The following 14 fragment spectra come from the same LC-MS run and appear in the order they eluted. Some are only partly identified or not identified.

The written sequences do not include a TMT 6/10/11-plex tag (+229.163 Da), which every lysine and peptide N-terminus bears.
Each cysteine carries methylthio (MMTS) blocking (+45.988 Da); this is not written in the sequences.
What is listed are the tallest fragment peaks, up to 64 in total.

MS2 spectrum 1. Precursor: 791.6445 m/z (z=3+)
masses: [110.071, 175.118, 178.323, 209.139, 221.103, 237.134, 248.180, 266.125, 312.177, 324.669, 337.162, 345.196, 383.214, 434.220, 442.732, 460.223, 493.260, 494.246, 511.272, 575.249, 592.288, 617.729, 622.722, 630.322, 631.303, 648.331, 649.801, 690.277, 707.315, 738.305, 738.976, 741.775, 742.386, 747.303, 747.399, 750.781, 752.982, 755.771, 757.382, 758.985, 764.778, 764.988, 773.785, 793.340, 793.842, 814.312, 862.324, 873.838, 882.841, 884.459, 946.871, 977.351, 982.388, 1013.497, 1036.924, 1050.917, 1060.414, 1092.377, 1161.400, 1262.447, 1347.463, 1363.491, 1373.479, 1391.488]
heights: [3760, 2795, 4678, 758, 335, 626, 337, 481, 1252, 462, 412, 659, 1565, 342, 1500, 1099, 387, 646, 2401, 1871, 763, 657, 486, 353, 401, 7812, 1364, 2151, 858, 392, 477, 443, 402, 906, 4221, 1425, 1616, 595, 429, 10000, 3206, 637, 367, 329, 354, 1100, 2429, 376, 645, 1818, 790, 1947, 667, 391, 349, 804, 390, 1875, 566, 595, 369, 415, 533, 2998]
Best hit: DDDDGDDDS[+79.9663]TEHVHQAHR, 0.85 or DDDDGDDDST[+79.9663]EHVHQAHR, 0.10
These differ only in where the modification sits.
Error: -1.0 ppm | Intensity explained: 81% | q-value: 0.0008 | Protein match: Histidine-rich calcium-binding protein (Hrc, Q9WVE4) | Location: 346-363 | Observed mass: 2371.912 Da
Peak annotations (first sequence):
Imm-H	110.071
y1	175.118
internal-HV-CO	209.139
internal-HV	237.134
internal-HQ	266.125
y2	312.177
y5^2	324.669
internal-HQA	337.162
b1	345.196
y3	383.214
y7-NH3^2	434.220
y7^2	442.732
b2	460.223
y4-H2O	493.260
y4-NH3	494.246
y4	511.272
b3	575.249
y10-H3PO4^2	592.288
y5-NH3	631.303
y5	648.331
y11-H3PO4^2	649.801
b4	690.277
y12-H3PO4^2	707.315
b5	747.303
y6	747.399
prec-H3PO4^3	758.985
b12-H3PO4^2	764.778
y14-H3PO4^2	793.340
y14-H3PO4^2+i	793.842
b13-H3PO4^2	814.312
b6	862.324
b14-H3PO4^2	882.841
y7	884.459
b15-H3PO4^2	946.871
b7	977.351
b16-H3PO4^2	982.388
y8	1013.497
b17-H3PO4^2	1050.917
b8	1092.377
b9-H3PO4	1161.400
b10-H3PO4	1262.447
b11-H3PO4	1391.488

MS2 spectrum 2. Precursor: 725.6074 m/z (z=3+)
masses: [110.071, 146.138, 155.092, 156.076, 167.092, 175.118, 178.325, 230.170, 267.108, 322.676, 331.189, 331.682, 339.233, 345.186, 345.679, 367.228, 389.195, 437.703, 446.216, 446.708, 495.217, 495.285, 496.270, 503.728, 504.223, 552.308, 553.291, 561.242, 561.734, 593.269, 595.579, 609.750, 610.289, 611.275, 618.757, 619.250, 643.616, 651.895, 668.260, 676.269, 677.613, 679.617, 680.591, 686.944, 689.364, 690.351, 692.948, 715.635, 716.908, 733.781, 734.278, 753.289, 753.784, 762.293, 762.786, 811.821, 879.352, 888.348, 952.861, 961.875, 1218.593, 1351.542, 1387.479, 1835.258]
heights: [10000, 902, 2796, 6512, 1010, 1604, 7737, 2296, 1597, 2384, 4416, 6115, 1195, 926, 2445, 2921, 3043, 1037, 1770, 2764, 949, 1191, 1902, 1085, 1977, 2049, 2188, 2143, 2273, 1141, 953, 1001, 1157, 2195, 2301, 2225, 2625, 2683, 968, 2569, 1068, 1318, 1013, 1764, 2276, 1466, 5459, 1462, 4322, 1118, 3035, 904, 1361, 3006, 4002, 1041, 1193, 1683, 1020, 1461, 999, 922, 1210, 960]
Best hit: HQGHSDDDDDDGVS[+79.9663]TEH, 0.70 or HQGHSDDDDDDGVST[+79.9663]EH, 0.25
These differ only in where the modification sits.
Protein match: Histidine-rich calcium-binding protein (Hrc, Q9WVE4) | Location: 215-231 | Observed mass: 2173.800 Da
Peak annotations (first sequence):
Imm-H	110.071
y1	156.076
tag ion	230.170
y2-H2O	267.108
a1	339.233
b4^2	345.186
b1	367.228
b6-NH3^2	437.703
b6^2	446.216
b7-NH3^2	495.217
b2	495.285
b7^2	503.728
b3	552.308
b8^2	561.242
b9-H2O^2	609.750
y6-H3PO4	611.275
b9^2	618.757
b10^2	676.269
b4	689.364
prec-H3PO4^3	692.948
b11^2	733.781
b12-H2O^2	753.289
b12-NH3^2	753.784
b12^2	762.293
b13^2	811.821
b10	1351.542

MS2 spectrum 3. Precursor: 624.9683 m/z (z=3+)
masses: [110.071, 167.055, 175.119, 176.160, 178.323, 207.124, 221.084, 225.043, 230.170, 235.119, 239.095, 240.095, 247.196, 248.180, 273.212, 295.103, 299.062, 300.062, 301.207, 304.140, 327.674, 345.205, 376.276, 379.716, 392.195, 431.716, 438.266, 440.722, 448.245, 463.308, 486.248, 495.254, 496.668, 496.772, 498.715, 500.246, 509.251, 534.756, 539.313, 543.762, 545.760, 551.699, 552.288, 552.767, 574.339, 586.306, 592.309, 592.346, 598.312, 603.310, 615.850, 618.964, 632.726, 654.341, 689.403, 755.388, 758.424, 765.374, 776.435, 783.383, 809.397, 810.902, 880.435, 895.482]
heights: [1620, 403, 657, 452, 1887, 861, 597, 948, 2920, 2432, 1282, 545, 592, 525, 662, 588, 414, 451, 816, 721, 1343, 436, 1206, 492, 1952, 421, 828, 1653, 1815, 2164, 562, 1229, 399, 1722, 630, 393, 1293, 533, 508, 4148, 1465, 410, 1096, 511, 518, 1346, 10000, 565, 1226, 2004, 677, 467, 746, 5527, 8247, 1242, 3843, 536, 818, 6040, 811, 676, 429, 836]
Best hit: AHTDEPHSPQ[+0.9840]S[+79.9663]K, 0.80
Observed mass: 1871.883 Da
Peak annotations:
Imm-H	110.071
internal-PH-CO	207.124
tag ion	230.170
internal-PH	235.119
a1	273.212
b1	301.207
b4^2	327.674
y1	376.276
y5-H3PO4^2	379.716
b5^2	392.195
b6-H2O^2	431.716
b2	438.266
b6^2	440.722
y6-H3PO4^2	448.245
y7-H3PO4^2	496.772
b7-H2O^2	500.246
b7^2	509.251
b3	539.313
b8-H2O^2	543.762
y7^2	545.760
b8^2	552.767
y3-H3PO4	574.339
prec-H3PO4^3	592.309
prec-H2O^3	618.964
b4	654.341
a5	755.388
y5-H3PO4	758.424
b5-H2O	765.374
b5	783.383
b6	880.435
y6-H3PO4	895.482

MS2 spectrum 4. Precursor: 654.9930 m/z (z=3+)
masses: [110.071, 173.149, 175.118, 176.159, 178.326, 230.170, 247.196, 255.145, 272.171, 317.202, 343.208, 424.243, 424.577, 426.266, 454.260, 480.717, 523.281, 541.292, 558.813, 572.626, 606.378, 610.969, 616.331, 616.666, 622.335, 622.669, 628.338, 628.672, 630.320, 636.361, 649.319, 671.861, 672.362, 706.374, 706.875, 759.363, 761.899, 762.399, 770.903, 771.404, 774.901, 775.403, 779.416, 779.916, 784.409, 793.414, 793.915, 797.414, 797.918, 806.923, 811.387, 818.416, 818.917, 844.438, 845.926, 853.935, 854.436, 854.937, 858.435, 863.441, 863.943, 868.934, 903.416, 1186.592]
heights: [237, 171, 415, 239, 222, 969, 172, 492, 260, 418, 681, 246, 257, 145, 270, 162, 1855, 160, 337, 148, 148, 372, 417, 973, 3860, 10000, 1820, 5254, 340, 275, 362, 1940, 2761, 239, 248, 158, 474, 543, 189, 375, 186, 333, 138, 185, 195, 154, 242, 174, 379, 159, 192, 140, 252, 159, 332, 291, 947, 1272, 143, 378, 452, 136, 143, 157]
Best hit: SHS[+79.9663]PEKESAEAPR, 0.99
Error: -2.1 ppm | Intensity explained: 39% | Protein match: Cardiac-enriched FHL2-interacting protein (CEFIP, D3Z1D3) | Location: 1382-1394 | Observed mass: 1961.957 Da
Peak annotations:
Imm-H	110.071
y1	175.118
tag ion	230.170
y2-NH3	255.145
y2	272.171
b1	317.202
y3	343.208
a2	426.266
b2	454.260
b3-H3PO4	523.281
y8^2	558.813
prec-H3PO4^3	622.335
y6	630.320
prec-NH3^3	649.319
y10^2	671.861
y10^2+i	672.362
y11-H3PO4^2	706.374
y11-H3PO4^2+i	706.875
y7	759.363
b10-H3PO4^2	761.899
b10-H3PO4^2+i	762.399
y12-H3PO4^2	774.901
y12-H3PO4^2+i	775.403
b11-H3PO4^2	797.414
b6-H2O	1186.592

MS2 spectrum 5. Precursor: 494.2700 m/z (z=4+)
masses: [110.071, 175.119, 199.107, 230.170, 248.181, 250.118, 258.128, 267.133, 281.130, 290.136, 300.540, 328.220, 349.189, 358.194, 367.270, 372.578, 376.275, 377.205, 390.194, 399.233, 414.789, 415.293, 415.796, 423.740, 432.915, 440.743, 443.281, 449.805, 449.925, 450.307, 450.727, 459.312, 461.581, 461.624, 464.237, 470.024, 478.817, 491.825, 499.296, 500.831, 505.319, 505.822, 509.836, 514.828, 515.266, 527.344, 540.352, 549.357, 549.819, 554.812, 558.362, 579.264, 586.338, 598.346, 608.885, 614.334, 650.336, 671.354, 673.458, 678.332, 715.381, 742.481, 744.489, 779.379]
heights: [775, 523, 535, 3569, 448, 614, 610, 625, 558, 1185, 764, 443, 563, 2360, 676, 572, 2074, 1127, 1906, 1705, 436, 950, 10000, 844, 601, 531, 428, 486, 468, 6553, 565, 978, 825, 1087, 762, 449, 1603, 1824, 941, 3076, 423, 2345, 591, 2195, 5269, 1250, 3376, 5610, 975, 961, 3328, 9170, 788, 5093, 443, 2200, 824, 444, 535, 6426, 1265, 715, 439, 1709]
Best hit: M[+15.9949]SDVTPTS[+79.9663]PKK, 0.98
Error: -0.2 ppm | Intensity explained: 63% | Protein match: Nascent polypeptide-associated complex subunit alpha, muscle-specific form (Naca, P70670) | Location: 815-825 | Observed mass: 1973.051 Da
Peak annotations:
internal-TP	199.107
tag ion	230.170
y2^2	367.270
y1	376.275
b1	377.205
y6^3	399.233
y3^2	415.796
y7^3	432.915
y4-H3PO4^2	450.307
b2	464.237
y4^2	499.296
y5-H3PO4^2	500.831
b3-CH4SO	515.266
y6-H3PO4^2	549.357
y5^2	549.819
b3	579.264
y6^2	598.346
b4-CH4SO	614.334
a4	650.336
b4	678.332
b5-CH4SO	715.381
b5	779.379

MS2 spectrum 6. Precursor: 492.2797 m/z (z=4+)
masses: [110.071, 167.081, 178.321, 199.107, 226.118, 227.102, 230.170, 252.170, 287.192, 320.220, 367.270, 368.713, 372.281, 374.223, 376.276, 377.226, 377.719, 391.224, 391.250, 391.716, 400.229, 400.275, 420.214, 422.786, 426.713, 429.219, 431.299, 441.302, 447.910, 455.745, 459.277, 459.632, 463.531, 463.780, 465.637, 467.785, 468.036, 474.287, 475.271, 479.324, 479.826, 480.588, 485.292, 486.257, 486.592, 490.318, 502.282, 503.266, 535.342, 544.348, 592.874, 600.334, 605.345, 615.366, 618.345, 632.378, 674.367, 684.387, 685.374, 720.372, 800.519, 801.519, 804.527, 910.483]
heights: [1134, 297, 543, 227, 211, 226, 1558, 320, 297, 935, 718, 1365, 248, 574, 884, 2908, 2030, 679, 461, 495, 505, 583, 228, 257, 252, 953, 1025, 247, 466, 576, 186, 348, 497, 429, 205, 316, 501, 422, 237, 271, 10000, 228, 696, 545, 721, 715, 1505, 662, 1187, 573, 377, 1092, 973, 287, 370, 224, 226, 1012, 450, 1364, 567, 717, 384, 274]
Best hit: GSQLS[+79.9663]PQ[+0.9840]PQKK, 0.90
Error: -0.4 ppm | Intensity explained: 43% | Protein match: Alpha-protein kinase 3 (Alpk3, Q924C5) | Location: 1624-1634 | Observed mass: 1965.090 Da
Peak annotations:
tag ion	230.170
b1	287.192
y4^3	320.220
y2^2	367.270
b2	374.223
y1	376.276
y3-NH3^2	422.786
y3^2	431.299
prec-H3PO4^4	467.785
prec-H3PO4^4+i	468.036
a3	474.287
y4^2	479.826
b3	502.282
y5^2	544.348
y6^2	592.874
b4	615.366
b5-H3PO4	684.387
b7-H3PO4	910.483

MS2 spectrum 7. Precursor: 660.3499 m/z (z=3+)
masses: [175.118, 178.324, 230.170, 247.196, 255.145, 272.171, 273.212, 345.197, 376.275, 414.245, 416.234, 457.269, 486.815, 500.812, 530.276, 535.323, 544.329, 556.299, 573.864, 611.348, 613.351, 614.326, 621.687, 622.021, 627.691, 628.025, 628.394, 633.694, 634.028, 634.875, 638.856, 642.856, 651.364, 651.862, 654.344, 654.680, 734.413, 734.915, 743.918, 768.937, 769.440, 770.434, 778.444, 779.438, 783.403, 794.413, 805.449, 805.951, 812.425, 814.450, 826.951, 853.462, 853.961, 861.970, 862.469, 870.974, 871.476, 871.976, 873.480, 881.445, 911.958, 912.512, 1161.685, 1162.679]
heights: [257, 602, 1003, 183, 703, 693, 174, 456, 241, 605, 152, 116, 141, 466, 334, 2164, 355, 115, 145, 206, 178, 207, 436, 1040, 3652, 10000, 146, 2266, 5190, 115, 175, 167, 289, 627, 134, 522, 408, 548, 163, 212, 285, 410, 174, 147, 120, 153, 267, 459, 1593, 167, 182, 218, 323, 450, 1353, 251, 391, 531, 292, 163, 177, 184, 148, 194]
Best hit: DANIKSPT[+79.9663]AQ[+0.9840]AAPR, 0.90
Error: -0.6 ppm | Intensity explained: 32% | Protein match: Isoform 6 of KH domain-containing RNA-binding protein QKI (Qki, Q9QYS9-6) | Location: 206-219 | Observed mass: 1978.028 Da
Peak annotations:
y1	175.118
tag ion	230.170
y2-NH3	255.145
y2	272.171
b1	345.197
y4	414.245
b2	416.234
b5^2	500.812
b3	530.276
b6-H2O^2	535.323
b6^2	544.329
y6	614.326
prec-H3PO4^3	627.691
prec-H2O^3	654.344
prec-NH3^3	654.680
b10-H3PO4^2	734.413
b10-H3PO4^2+i	734.915
y13-H3PO4^2	768.937
y13-H3PO4^2+i	769.440
b10^2	783.403
y8-H3PO4	794.413
b12-H3PO4^2	805.449
b12-H3PO4^2+i	805.951
y9-H3PO4	881.445

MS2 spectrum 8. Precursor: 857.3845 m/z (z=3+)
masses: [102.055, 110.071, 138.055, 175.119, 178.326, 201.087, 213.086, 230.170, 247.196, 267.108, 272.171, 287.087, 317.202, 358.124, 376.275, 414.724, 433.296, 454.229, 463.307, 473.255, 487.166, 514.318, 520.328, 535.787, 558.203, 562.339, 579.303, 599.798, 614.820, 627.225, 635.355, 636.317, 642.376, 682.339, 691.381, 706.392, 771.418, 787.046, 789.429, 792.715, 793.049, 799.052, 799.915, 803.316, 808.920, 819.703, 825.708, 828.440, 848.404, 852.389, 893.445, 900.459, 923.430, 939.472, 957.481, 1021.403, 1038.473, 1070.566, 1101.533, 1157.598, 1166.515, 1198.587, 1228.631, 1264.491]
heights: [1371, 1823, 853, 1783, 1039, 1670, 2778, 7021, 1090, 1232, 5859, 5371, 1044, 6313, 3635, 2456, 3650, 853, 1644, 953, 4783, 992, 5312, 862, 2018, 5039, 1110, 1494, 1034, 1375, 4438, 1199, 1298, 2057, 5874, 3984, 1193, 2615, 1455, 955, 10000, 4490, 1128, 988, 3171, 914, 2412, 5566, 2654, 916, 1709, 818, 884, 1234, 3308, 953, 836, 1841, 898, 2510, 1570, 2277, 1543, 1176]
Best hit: SSSYS[+79.9663]EANEPDLQM[+15.9949]AN[+0.9840]GSK, 0.90
Error: +0.8 ppm | Intensity explained: 25% | Protein match: Disabled homolog 2-interacting protein (Dab2ip, Q3UHC7) | Location: 726-744 | Observed mass: 2569.132 Da
Peak annotations:
Imm-E	102.055
tag ion	230.170
b1	317.202
y1	376.275
y2	463.307
b3-H2O	473.255
y3	520.328
y4	635.355
b4-H2O	636.317
y5	706.392
y6-CH4SO	789.429
b5-H2O	803.316
b6-H3PO4	852.389
b7-H3PO4	923.430
b7	1021.403
b9-H3PO4	1166.515
b9	1264.491

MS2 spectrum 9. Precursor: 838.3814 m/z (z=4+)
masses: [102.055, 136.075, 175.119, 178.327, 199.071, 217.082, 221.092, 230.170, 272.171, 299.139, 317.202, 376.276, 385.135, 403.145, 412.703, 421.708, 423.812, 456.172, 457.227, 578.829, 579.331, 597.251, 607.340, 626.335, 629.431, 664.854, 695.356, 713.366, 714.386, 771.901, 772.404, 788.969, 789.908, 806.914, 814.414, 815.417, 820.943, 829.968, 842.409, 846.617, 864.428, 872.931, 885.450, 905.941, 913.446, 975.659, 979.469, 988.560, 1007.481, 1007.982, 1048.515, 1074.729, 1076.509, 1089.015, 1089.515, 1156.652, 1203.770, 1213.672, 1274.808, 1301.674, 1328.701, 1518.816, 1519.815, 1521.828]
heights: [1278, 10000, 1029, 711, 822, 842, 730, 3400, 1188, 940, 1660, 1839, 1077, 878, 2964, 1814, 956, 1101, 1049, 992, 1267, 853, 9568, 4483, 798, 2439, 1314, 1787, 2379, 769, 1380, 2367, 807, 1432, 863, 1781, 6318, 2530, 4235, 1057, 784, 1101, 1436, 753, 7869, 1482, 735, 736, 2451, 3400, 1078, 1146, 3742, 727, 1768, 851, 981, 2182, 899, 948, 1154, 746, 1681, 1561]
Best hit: SPPDSEAYYGETDS[+79.9663]DVDGPATQEKPR picked at isotope +1, 0.30 or SPPDSEAYY[+79.9663]GETDSDVDGPATQEKPR picked at isotope +1, 0.20 or SPPDSEAYYGET[+79.9663]DSDVDGPATQEKPR picked at isotope +1, 0.20 or SPPDSEAYYGETDSDVDGPAT[+79.9663]Q[+0.9840]EKPR, 0.10
Protein match: Synaptopodin 2-like protein (Synpo2l, Q8BWB1) | Location: 127-152 | Observed mass: 3349.496 Da (M+1 peak)
Peak annotations (first sequence):
Imm-E	102.055
Imm-Y	136.075
y1	175.119
tag ion	230.170
y2	272.171
b1	317.202
internal-DSEA	403.145
internal-PPDSEA	597.251
b4	626.335
y3	629.431
b5-H2O	695.356
b5	713.366
a6	814.414
a6+i	815.417
b6	842.409
a7	885.450
b7	913.446
a8	1048.515
b8	1076.509

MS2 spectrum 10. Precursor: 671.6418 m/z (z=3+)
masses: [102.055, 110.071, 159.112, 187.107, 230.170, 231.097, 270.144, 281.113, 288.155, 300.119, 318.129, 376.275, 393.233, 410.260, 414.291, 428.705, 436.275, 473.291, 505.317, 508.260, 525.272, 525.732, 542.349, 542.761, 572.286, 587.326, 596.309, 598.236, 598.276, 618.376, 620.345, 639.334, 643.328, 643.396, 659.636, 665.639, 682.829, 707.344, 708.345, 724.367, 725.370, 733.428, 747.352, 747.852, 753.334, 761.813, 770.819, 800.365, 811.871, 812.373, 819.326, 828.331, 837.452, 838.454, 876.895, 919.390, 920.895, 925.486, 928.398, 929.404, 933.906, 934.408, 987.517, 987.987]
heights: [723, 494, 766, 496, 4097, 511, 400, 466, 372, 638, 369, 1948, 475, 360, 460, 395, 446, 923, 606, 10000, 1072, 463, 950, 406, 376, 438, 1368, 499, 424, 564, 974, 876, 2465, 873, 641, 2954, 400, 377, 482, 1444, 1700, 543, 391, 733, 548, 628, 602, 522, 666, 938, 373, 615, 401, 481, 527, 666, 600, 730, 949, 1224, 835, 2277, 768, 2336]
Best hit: YDYEEVEAEGANK + a calcium ion in place of two protons (+37.947 Da) (site open), 0.90
Protein match: Phosphoglucomutase-1 (Pgm1, Q9D0F9) | Location: 428-440 | Observed mass: 2011.904 Da
Peak annotations:
Imm-E	102.055
tag ion	230.170
y1	376.275
b1	393.233
y2-NH3	473.291
b2	508.260
y8^2	542.761
y9-H2O^2	598.276
y4	618.376
a3	643.328
prec-H2O^3	665.639
y11^2	753.334
b4	800.365
b5	929.404

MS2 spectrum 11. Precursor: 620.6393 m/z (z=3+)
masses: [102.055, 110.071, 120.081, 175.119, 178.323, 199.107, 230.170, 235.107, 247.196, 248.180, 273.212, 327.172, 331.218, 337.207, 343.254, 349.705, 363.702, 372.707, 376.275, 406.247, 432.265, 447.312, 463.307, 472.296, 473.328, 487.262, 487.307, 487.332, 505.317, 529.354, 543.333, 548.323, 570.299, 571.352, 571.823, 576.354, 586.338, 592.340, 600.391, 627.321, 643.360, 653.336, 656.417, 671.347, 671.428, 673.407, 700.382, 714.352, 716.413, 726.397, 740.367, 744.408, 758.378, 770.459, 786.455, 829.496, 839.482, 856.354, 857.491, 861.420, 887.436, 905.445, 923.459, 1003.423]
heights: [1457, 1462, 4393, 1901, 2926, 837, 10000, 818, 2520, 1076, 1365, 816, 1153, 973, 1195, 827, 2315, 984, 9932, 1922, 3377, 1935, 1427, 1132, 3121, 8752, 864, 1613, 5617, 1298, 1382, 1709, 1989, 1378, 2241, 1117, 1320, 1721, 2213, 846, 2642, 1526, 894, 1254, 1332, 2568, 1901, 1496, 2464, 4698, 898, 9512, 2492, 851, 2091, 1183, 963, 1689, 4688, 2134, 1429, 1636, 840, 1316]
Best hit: TTPGGTLFSTT[+79.9663]PGGTR, 0.98
Error: -3.7 ppm | Intensity explained: 46% | Observed mass: 1858.896 Da
Peak annotations:
Imm-F	120.081
y1	175.119
tag ion	230.170
b1	331.218
b2	432.265
y5	487.262
y6-H3PO4	570.299
b4	586.338
b5	643.360
y7-H3PO4	671.347
a6	716.413
b6-H2O	726.397
b6	744.408
y8-H3PO4	758.378
a7	829.496
b7-H2O	839.482
y8	856.354
b7	857.491
y9-H3PO4	905.445
y9	1003.423

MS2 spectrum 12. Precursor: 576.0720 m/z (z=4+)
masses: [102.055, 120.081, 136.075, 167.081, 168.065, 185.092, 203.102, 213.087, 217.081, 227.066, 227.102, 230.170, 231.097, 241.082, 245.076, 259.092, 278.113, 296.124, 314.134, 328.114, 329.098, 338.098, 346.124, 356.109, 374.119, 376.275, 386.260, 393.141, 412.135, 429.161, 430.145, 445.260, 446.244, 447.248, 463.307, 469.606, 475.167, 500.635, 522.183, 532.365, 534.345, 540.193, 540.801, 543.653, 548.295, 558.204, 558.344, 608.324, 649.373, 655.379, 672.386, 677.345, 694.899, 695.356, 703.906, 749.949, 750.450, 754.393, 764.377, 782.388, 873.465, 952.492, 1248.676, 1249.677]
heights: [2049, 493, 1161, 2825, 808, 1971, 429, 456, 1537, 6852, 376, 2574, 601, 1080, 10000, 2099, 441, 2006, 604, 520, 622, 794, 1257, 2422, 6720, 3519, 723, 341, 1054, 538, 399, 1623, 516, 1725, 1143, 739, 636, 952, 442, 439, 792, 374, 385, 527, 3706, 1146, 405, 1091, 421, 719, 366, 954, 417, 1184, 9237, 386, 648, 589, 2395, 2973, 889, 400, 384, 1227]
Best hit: GASYSSIPKFS[-18.0106]SDASK, 0.45 or GASYSSIPKFSS[-18.0106]DASK, 0.45
These differ only in where the modification sits.
Protein match: Filamin-C (Flnc, Q8VHX6) | Location: 2623-2638 | Observed mass: 2300.259 Da
Peak annotations (first sequence):
Imm-F	120.081
Imm-Y	136.075
tag ion	230.170
y1	376.275
b3	445.260
y2	463.307
y9^3	469.606
y3	534.345
b4	608.324
y4	649.373
y8^2	655.379
b5-H2O	677.345
y9-H2O^2	694.899
b5	695.356
y9^2	703.906
a6	754.393
b6-H2O	764.377
b6	782.388
internal-PKFS[-18.0106]SD	873.465
y7	952.492

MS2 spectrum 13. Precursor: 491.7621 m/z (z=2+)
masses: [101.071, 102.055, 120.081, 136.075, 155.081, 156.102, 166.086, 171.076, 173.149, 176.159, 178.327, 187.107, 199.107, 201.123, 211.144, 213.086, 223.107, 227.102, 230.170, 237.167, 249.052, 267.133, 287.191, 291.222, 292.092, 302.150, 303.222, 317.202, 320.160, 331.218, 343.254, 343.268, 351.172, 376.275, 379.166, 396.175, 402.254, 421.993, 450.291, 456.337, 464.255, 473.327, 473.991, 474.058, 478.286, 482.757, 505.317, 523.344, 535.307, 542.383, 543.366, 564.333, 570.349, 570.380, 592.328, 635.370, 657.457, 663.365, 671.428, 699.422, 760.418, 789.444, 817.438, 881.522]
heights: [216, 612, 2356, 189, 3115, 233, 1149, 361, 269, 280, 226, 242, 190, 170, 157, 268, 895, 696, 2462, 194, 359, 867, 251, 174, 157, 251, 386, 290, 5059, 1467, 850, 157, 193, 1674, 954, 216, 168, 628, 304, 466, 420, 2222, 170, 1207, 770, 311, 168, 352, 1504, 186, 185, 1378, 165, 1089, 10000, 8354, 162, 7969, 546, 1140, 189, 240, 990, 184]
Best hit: TFGGAPGF, 0.99
Error: -2.7 ppm | Intensity explained: 71% | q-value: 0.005 | Protein match: Desmin (Des, P31001) | Location: 17-24 | Observed mass: 981.510 Da
Peak annotations:
Imm-F	120.081
internal-PG	155.081
y1	166.086
y2	223.107
tag ion	230.170
y3-H2O	302.150
a1	303.222
y3	320.160
b1	331.218
a2	450.291
b2	478.286
prec-H2O^2	482.757
b3	535.307
a4	564.333
b4	592.328
a5	635.370
b5	663.365
b6	760.418
a7	789.444
b7	817.438

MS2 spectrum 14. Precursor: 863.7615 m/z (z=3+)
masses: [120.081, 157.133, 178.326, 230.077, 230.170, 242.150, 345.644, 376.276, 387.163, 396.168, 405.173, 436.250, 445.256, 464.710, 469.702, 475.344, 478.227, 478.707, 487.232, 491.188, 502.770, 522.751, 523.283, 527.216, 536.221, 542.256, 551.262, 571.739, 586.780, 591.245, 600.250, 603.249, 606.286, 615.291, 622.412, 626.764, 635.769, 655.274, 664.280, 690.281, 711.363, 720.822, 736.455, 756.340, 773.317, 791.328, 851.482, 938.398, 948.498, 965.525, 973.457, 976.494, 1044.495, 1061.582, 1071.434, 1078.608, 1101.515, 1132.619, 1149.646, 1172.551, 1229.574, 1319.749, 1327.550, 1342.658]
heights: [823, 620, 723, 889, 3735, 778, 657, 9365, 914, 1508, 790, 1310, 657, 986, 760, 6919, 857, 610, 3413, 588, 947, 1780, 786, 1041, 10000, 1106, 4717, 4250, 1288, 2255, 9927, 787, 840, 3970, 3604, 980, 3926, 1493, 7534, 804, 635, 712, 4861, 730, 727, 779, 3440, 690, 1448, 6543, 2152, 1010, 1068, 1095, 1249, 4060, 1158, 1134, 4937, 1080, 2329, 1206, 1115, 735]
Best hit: S[+79.9663]HSSTFDAGAGIALNDNFVK, 0.90 or SHS[+79.9663]STFDAGAGIALNDNFVK, 0.10
These differ only in where the modification sits.
Error: -2.0 ppm | Intensity explained: 94% | Observed mass: 2588.263 Da
Peak annotations (first sequence):
Imm-F	120.081
internal-ND	230.077
tag ion	230.170
internal-AGI	242.150
b4-H2O^2	345.644
y1	376.276
b5-H2O^2	396.168
b5^2	405.173
b2-H3PO4	436.250
b6-H2O^2	469.702
y2	475.344
b6^2	478.707
b7-H3PO4^2	487.232
internal-NDNF	491.188
b8-H3PO4^2	522.751
b3-H3PO4	523.283
b7-H2O^2	527.216
b7^2	536.221
b9-H3PO4^2	551.262
b8^2	571.739
b10-H3PO4^2	586.780
b9-H2O^2	591.245
b9^2	600.250
b3-H2O	603.249
b11-H3PO4^2	615.291
y3	622.412
b10-H2O^2	626.764
b10^2	635.769
b11-H2O^2	655.274
b11^2	664.280
b4-H2O	690.281
b5-H3PO4	711.363
b12^2	720.822
y4	736.455
b13^2	756.340
b5-H2O	791.328
y5	851.482
b6-H2O	938.398
y6-NH3	948.498
y6	965.525
b7-H3PO4	973.457
y17-NH3^2	976.494
b8-H3PO4	1044.495
y7-NH3	1061.582
b7	1071.434
y7	1078.608
b9-H3PO4	1101.515
y8-NH3	1132.619
y8	1149.646
b10-H3PO4	1172.551
b11-H3PO4	1229.574
y10	1319.749
b11	1327.550
b12-H3PO4	1342.658

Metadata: The sample derives from Mus musculus. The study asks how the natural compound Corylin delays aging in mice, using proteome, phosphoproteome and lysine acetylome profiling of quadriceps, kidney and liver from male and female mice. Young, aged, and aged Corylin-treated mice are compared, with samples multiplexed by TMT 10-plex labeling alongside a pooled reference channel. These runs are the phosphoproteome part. Experimental condition: strain: C57BL/6J; material: quadriceps muscle; extract: TiO2 phosphopeptide enrichment (acetyl-lysine flow-through); sex: female; mixed groups: young, aged, aged + Corylin, pooled reference. Proteins were digested with trypsin. The data come from Orbitrap Fusion Lumos.